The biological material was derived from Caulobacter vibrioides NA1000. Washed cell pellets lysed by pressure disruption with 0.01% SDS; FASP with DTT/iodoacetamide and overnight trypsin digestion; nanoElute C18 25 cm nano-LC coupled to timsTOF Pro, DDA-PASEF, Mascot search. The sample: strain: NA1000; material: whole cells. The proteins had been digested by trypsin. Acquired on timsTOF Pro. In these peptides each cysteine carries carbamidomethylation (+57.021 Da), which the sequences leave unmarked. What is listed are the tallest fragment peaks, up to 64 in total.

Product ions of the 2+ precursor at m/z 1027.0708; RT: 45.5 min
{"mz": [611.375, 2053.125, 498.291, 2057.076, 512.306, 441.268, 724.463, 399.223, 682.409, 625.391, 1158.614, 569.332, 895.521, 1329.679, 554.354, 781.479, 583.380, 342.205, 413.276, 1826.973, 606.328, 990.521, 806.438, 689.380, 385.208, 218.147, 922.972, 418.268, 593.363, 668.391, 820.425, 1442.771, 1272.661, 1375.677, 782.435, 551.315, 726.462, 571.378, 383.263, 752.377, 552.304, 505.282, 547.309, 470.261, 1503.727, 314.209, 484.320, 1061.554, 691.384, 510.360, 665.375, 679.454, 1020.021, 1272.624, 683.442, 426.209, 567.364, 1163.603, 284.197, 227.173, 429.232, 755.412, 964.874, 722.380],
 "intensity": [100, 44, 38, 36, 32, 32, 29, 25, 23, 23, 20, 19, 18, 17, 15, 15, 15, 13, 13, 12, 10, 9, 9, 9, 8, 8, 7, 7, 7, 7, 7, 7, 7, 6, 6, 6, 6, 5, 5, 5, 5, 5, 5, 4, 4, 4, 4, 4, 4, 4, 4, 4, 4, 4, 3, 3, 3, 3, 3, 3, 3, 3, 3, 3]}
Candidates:
1) ILDVAVIGGGPAGLMAAETVAK: 0.50
2) LLDVAVIGGGPAGLMAAETVAK: 0.50
Observed mass: 2052.127 Da
Annotated peaks, assuming the first: 218.15: y2, 418.27: y4, 547.31: y5, 689.38: y7, 820.43: y8, 990.52: y10, 1061.55: y11, 1158.61: y12, 1272.66: y14, 1329.68: y15, 1442.77: y16, 1826.97: y20, 227.17: b2, 342.21: b3, 441.27: b4, 512.31: b5, 611.38: b6, 724.46: b7, 781.48: b8, 895.52: b10, 593.36: b6-H2O, 314.21: a3, 413.28: a4, 583.38: a6, 2053.13: p, 284.20: internal AVI, 383.26: internal VAVI, 385.21: internal DVAV, 399.22: internal LDVA